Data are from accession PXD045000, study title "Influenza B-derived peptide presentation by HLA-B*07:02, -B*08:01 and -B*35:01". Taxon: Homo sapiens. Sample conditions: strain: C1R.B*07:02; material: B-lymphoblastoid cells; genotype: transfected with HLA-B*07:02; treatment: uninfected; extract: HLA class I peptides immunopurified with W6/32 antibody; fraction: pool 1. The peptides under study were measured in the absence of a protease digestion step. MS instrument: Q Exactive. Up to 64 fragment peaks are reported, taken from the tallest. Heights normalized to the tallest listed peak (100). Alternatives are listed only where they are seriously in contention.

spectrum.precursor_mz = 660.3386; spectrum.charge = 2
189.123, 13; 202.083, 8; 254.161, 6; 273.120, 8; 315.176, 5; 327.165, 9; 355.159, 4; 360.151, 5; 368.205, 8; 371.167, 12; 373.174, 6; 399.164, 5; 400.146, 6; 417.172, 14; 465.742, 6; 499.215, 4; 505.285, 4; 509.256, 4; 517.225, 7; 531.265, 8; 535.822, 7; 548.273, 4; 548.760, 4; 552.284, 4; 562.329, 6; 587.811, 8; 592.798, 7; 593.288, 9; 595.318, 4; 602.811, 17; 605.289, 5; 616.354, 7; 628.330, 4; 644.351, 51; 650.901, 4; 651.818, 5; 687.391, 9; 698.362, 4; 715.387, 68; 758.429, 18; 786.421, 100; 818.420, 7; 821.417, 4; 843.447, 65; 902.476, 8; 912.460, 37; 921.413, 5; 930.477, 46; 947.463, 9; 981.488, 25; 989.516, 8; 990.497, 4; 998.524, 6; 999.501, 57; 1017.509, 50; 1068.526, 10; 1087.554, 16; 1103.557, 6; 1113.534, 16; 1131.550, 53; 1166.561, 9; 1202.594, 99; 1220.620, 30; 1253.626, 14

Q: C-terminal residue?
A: Valine (V).

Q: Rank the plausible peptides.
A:
#1 NPRYLAAGSSNAV: very high

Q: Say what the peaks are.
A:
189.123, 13 y2; 202.083, 8 internal SN; 254.161, 6 internal PR; 273.120, 8 internal SNA; 315.176, 5 ?; 327.165, 9 ?; 355.159, 4 ?; 360.151, 5 internal SSNA; 368.205, 8 b3; 371.167, 12 ?; 373.174, 6 y4-NH3; 399.164, 5 ?; 400.146, 6 ?; 417.172, 14 ?; 465.742, 6 b9++; 499.215, 4 ?; 505.285, 4 ?; 509.256, 4 b10++; 517.225, 7 y6-NH3; 531.265, 8 b4; 535.822, 7 ?; 548.273, 4 ?; 548.760, 4 ?; 552.284, 4 ?; 562.329, 6 ?; 587.811, 8 ?; 592.798, 7 b12-H2O++; 593.288, 9 b12-NH3++; 595.318, 4 ?; 602.811, 17 ?; 605.289, 5 y7; 616.354, 7 a5; 628.330, 4 ?; 644.351, 51 b5; 650.901, 4 ?; 651.818, 5 precursor-NH3++; 687.391, 9 a6; 698.362, 4 b6-NH3; 715.387, 68 b6; 758.429, 18 a7; 786.421, 100 b7; 818.420, 7 ?; 821.417, 4 ?; 843.447, 65 b8; 902.476, 8 ?; 912.460, 37 b9-H2O; 921.413, 5 ?; 930.477, 46 b9; 947.463, 9 ?; 981.488, 25 ?; 989.516, 8 a10; 990.497, 4 ?; 998.524, 6 ?; 999.501, 57 b10-H2O; 1017.509, 50 b10; 1068.526, 10 ?; 1087.554, 16 ?; 1103.557, 6 a11; 1113.534, 16 b11-H2O; 1131.550, 53 b11; 1166.561, 9 ?; 1202.594, 99 b12; 1220.620, 30 ?; 1253.626, 14 ?

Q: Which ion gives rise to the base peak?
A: That's b7 at m/z 786.421, in other words the first 7 residues (NPRYLAA), charge 1+.

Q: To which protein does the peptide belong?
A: Rab-like protein 3 (RABL3, Q5HYI8), residues 182 to 194.

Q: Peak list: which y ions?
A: y2 and y7.

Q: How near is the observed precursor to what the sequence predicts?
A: From the calculated m/z, 660.3388, an error of -0.2 ppm follows.